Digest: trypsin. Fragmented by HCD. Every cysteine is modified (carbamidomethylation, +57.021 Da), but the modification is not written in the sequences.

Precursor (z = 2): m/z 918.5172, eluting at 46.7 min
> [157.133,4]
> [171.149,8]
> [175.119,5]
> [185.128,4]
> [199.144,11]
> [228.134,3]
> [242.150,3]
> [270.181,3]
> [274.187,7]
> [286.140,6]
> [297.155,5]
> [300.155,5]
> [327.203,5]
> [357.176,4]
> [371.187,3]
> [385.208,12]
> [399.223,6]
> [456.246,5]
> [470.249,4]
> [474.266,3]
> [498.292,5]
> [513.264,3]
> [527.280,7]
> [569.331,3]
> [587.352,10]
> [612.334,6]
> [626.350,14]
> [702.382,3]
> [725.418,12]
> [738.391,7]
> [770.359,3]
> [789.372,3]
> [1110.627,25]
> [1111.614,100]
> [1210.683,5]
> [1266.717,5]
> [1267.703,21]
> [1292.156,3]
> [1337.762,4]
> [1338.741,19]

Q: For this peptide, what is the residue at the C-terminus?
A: R, arginine.

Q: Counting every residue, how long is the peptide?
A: The peptide has 18 residues.

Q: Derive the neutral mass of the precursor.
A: 1835.020 Da = 2 × (m/z − 1.00728).

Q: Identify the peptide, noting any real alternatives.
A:
- VVADIAGVPAQIN(+0.98)IAEVR (confidence 95%)

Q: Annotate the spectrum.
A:
175.12	y(1) +R
274.19	y(2) +V
474.27	y(4) +AE
587.35	y(5) +I
702.38	y(6) +N(+0.98)
1111.61	y(10)
1210.68	y(11) +V
1267.70	y(12) +G
1338.74	y(13) +A
199.14	b(2) +VV
270.18	b(3) +A
385.21	b(4) +D
498.29	b(5) +I
569.33	b(6) +A
626.35	b(7) +G
725.42	b(8) +V
171.15	a(2)
157.13	internal IA-CO
185.13	internal IA
228.13	internal AGV
242.15	internal QI
286.14	internal VAD
297.16	internal PAQ
300.16	internal ADI
357.18	internal QIN(+0.98)
399.22	internal VADI

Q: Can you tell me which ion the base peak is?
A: At m/z 1111.614: y(10), corresponding to the last 10 residues (PAQINIAEVR), charge 1+.

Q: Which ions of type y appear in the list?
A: y1, y2, y4, y5, y6, y10, y11, y12 and y13.